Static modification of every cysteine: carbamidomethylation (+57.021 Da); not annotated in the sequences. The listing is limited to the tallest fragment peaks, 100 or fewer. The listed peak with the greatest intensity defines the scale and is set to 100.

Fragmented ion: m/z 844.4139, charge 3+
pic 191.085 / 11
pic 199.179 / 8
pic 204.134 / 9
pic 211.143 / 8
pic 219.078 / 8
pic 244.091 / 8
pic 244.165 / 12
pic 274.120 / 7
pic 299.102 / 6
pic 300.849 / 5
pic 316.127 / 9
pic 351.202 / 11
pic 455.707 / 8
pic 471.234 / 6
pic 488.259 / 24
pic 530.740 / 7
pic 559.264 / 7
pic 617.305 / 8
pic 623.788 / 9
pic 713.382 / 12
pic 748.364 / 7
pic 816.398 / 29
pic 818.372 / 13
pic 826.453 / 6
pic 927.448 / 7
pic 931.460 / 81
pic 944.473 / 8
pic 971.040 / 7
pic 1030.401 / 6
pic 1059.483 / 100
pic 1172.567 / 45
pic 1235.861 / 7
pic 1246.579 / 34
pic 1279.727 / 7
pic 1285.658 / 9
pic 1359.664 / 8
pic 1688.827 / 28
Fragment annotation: a2 = 191.085, y2 = 204.134, b2 = 219.078, int. N[Deamidated]Q = 244.091, int. WE = 316.127, y3 = 351.202, y4-17 = 471.234, y4 = 488.259, b10^2 = 559.264, y5 = 617.305, b11^2 = 623.788, y7 = 816.398, b8 = 818.372, y8-17 = 927.448, b9 = 931.460, y8 = 944.473, y9 = 1059.483, y10 = 1172.567, b11 = 1246.579, y11 = 1285.658, b12 = 1359.664
Top hit: SMGGKEDLIWELLN[Deamidated]QAQEHFGK
Confidence: 85%
Could also be: SMGGKEDLIWELLNQ[Deamidated]AQEHFGK - 15%
Formula: C112H171N29O36S | Calculated monoisotopic mass: 2530.2162 Da | Error: +1.4 ppm | Explained intensity: 76% | Order not fixed by the main ion series: S1-M2, G3-L8, A16-Q17, G21-K22

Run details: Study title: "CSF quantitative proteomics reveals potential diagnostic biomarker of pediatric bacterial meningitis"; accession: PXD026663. The sample comes from Homo sapiens. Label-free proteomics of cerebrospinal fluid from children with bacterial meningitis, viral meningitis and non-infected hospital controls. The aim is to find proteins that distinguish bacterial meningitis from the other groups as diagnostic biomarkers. The sample: material: cerebrospinal fluid. Digestion of the proteins employed trypsin. Instrument = Q Exactive. The software merged each recognised isotope cluster into one peak at charge 1.